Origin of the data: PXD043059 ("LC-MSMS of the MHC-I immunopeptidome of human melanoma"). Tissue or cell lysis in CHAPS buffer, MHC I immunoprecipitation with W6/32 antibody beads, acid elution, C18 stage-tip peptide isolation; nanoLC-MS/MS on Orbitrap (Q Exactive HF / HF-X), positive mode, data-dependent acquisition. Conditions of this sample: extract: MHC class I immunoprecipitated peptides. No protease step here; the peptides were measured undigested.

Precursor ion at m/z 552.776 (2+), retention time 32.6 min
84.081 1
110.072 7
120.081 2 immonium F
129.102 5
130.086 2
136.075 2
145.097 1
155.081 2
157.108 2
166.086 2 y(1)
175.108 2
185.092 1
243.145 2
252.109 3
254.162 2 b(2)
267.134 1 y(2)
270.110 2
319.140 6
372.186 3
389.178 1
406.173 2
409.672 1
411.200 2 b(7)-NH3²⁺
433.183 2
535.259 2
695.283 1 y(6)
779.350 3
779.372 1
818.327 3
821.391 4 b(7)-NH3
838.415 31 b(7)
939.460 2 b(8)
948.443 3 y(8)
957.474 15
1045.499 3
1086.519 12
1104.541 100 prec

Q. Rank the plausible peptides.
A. RPRPSEDTF [very strong]

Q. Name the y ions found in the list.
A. y1, y2, y6 and y8.

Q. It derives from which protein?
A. Protein phosphatase 1 regulatory subunit 35 (PPP1R35, Q8TAP8), residues 234 to 242.